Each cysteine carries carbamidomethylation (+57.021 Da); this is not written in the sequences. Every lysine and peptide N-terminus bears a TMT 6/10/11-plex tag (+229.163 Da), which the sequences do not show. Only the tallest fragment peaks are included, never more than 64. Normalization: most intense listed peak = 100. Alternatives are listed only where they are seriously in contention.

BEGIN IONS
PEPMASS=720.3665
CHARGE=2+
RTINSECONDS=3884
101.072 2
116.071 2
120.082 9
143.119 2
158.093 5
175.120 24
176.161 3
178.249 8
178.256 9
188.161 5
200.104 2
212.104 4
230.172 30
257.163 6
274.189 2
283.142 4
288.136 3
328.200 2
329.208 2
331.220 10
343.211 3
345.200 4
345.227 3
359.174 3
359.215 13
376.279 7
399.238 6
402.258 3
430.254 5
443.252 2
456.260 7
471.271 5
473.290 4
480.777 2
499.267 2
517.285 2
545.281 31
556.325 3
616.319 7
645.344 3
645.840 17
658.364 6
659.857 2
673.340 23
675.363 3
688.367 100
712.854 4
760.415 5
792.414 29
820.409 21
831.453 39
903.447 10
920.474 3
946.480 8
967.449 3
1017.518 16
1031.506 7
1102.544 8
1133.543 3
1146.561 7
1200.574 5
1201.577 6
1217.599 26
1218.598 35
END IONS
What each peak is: 175.120 = y1 +R | 274.189 = y2 +V | 345.227 = y3 +A | 473.290 = y4 +Q | 359.215 = b1 +E | 430.254 = b2 +A | 545.281 = b3 +D | 616.319 = b4 +A | 673.340 = b5 +G | 820.409 = b6 +F | 967.449 = b7 +M[Oxidation] | 158.093 = y1-NH3 | 257.163 = y2-NH3 | 328.200 = y3-NH3 | 456.260 = y4-NH3 | 556.325 = y5-CH4SO | 760.415 = y7-CH4SO | 831.453 = y8-CH4SO | 946.480 = y9-CH4SO | 1017.518 = y10-CH4SO | 903.447 = b7-CH4SO | 1031.506 = b8-CH4SO | 1102.544 = b9-CH4SO | 331.220 = a1 | 402.258 = a2 | 517.285 = a3 | 645.344 = a5 | 792.414 = a6 | 688.367 = parent-CH4SO^2+ | 101.072 = Q immonium | 120.082 = F immonium | 230.172 = intact tag
Candidate: EADAGFM[Oxidation]QAVR - very strong, 99%
Mods: oxidation on M7; Formula: C58[13C]4H99N16[15N]O20S; Calculated mass: 1438.7078 Da; Precursor mass error: +7.4 ppm; Backbone bonds with an ion: 10 of 10; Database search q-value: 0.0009; Protein match: 3-chloro-4-hydroxyphenylacetate reductive dehalogenase (cprA, P81594); Protein's organism: Desulfitobacterium hafniense; Peptide ends: one end was not made by the enzyme; Stretches of unproven order: none

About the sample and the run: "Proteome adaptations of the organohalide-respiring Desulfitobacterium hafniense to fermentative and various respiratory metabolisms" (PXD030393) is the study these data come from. Sample origin: Desulfitobacterium hafniense DCB-2. Sample conditions: strain: DCB-2; material: cells; extract: OFF-Gel peptide fraction; fraction: 01. The digest was prepared with trypsin. Fragmentation: HCD; instrument: Orbitrap Fusion Lumos.